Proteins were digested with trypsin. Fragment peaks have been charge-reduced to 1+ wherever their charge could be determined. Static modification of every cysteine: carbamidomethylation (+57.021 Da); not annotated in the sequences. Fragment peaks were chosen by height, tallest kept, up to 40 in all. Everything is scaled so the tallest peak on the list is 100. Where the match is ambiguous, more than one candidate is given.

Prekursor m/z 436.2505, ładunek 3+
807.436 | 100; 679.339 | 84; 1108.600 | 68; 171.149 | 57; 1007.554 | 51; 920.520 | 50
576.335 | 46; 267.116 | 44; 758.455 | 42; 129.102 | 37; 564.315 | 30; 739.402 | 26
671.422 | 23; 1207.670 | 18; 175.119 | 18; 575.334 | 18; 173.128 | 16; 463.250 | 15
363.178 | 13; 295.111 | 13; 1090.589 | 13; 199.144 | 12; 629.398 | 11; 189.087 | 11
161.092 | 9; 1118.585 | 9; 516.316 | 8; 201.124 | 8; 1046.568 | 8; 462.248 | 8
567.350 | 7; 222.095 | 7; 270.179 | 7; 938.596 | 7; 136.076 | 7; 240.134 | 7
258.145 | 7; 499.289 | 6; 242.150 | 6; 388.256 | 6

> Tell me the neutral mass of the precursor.
1305.730 Da, i.e. (m/z − 1.00728) × 3.

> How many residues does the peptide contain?
It contains 11 residues.

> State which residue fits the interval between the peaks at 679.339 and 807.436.
The step is 128.097; lysine (K) has residue mass 128.095 and matches it.

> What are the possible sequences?
VVTSLKDEFIR
Probability: 99%
Next best: none found

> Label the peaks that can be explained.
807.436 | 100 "y6"; 679.339 | 84 "y5"; 1108.600 | 68 "y9"; 171.149 | 57 "a2"; 1007.554 | 51 "y8"; 920.520 | 50 "y7"
576.335 | 46 "n/a"; 267.116 | 44 "n/a"; 758.455 | 42 "n/a"; 129.102 | 37 "n/a"; 564.315 | 30 "y4"; 739.402 | 26 "n/a"
671.422 | 23 "n/a"; 1207.670 | 18 "y10"; 175.119 | 18 "y1"; 575.334 | 18 "n/a"; 173.128 | 16 "internal VT-CO"; 463.250 | 15 "n/a"
363.178 | 13 "n/a"; 295.111 | 13 "n/a"; 1090.589 | 13 "y9-H2O"; 199.144 | 12 "b2"; 629.398 | 11 "n/a"; 189.087 | 11 "internal TS"
161.092 | 9 "internal TS-CO"; 1118.585 | 9 "n/a"; 516.316 | 8 "n/a"; 201.124 | 8 "internal VT"; 1046.568 | 8 "n/a"; 462.248 | 8 "n/a"
567.350 | 7 "n/a"; 222.095 | 7 "n/a"; 270.179 | 7 "n/a"; 938.596 | 7 "n/a"; 136.076 | 7 "n/a"; 240.134 | 7 "n/a"
258.145 | 7 "n/a"; 499.289 | 6 "n/a"; 242.150 | 6 "n/a"; 388.256 | 6 "n/a"

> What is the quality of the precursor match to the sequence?
Calc. m/z 436.2504, error +0.3 ppm.